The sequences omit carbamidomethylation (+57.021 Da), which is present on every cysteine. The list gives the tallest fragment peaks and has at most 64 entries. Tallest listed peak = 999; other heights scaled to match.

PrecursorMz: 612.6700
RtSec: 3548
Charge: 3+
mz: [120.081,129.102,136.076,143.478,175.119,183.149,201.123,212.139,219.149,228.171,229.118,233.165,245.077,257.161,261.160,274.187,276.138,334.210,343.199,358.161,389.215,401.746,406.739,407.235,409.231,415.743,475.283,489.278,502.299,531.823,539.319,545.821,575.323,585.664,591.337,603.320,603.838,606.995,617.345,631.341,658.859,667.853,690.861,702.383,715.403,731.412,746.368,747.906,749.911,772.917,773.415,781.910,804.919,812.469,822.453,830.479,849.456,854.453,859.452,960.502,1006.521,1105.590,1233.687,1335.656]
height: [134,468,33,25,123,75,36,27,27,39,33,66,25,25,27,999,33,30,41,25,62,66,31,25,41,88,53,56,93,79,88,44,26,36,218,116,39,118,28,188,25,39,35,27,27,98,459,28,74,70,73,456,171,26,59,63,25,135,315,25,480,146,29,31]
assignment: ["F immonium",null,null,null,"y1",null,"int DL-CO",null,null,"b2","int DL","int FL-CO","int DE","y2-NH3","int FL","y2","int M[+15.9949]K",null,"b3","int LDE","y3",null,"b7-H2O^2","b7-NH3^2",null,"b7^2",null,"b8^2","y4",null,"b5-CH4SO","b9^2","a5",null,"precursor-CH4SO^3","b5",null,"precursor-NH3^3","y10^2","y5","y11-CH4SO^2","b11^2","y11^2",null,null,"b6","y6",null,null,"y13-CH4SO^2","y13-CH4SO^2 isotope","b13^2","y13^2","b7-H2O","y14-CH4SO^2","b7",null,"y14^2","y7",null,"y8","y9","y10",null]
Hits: {"KVDLM[+15.9949]KVFLDEIDVR": "99%"}
Mods: oxidation on M5 | Calculated mass: 1834.9863 Da | Precursor mass error: +1.0 ppm | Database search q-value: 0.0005 | Source protein: Condensin complex subunit capg-1 (capg-1, G5EFJ4) | Residues: 125-139 | Observed mass: 1834.988 Da | Order taken from the database: none

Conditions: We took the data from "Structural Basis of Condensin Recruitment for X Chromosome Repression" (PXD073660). Sample: Caenorhabditis elegans. Sample conditions: treatment: BS3 cross-linking; dose: 0.5 mM BS3; extract: in-gel trypsin digest of cross-linked bands. The protease here was trypsin. Measurements were performed with Orbitrap Ascend as the instrument.